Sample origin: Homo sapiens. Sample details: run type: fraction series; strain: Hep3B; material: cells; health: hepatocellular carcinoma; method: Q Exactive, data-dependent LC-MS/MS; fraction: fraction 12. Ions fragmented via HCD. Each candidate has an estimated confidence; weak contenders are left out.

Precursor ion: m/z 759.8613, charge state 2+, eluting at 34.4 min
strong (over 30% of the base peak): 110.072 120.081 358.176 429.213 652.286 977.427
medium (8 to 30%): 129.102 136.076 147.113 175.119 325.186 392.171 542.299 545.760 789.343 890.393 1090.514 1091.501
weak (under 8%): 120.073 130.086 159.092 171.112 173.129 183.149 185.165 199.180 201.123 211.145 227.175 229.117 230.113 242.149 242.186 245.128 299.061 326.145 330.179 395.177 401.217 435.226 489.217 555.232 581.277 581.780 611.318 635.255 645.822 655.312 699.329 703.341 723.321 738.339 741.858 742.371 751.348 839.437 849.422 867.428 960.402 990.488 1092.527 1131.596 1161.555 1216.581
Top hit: (-17.03)-QVFALSTHPYGC(+57.02)R
Match confidence: 99%
Other contenders: none
Mods: cyclisation to pyroglutamate on the N-terminus and carbamidomethylation on C12
Elemental formula: C68H99N19O19S
Monoisotopic mass: 1517.7085 Da
Precursor error: -0.3 ppm
Backbone bonds with an ion: 9 of 12
Protein match: Pumilio homolog 1 (PUM1, Q14671)
Location: 996-1008
Neutral mass: 1517.708 Da
Fragment ions: 110.072 is imm H | 120.081 is imm F | 136.076 is imm Y | 173.129 is internal-LS-CO | 175.119 is y1 | 201.123 is internal-LS | 326.145 is internal-STH | 330.179 is a3 | 358.176 is b3 | 392.171 is y3 | 395.177 is y6^2 | 401.217 is a4 | 429.213 is b4 | 489.217 is y8^2 | 542.299 is b5 | 545.760 is y9^2 | 555.232 is y4 | 581.277 is y10^2 | 581.780 is y10^2 isotope | 611.318 is b6-H2O | 635.255 is y5-NH3 | 652.286 is y5 | 751.348 is precursor-NH3^2 | 789.343 is y6 | 839.437 is a8 | 849.422 is b8-H2O | 867.428 is b8 | 890.393 is y7 | 960.402 is y8-NH3 | 977.427 is y8 | 1090.514 is y9 | 1161.555 is y10